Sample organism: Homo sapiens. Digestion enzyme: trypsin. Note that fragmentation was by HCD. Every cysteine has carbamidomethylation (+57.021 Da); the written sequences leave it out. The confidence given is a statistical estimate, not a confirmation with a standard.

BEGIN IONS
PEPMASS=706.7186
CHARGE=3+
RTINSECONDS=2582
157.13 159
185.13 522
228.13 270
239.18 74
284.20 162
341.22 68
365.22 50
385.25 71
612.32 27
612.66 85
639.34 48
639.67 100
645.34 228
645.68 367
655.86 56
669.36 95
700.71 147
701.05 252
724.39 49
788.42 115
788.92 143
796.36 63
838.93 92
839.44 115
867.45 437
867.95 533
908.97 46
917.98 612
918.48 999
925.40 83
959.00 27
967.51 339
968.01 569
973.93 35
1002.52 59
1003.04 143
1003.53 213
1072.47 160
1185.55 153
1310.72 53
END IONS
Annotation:
- a2, 157.13
- b2, 185.13
- b3, 284.20
- b4, 385.25
- y18^3, 612.32
- y19^3, 645.34
- y19^3 13C, 645.68
- y12^2, 655.86
- precursor-H2O^3, 700.71
- precursor-H2O^3 13C, 701.05
- y13^2, 724.39
- y15^2, 788.42
- y15^2 13C, 788.92
- y8, 867.45
- y18-H2O^2, 908.97
- y18^2, 917.98
- y18^2 13C, 918.48
- y19-NH3^2, 959.00
- y19^2, 967.51
- y19^2 13C, 968.01
- y20^2, 1003.04
- y12, 1310.72
Possible identities:
1) IAVTGTGAHPAFKYLAQTSGK, 90%
Modified residues: none | Chemical formula: C96H152N26O28 | Theoretical neutral mass: 2117.1269 Da | Intensity explained: 71% | Bond coverage: 8 of 20 | Source protein: Glutathione peroxidase 7 (GPX7, Q96SL4) | Species: Homo sapiens | Precursor neutral mass: 2117.134 Da | Order not fixed by the main ion series: G5-T6, G7-A8, P10-K13, Y14-K21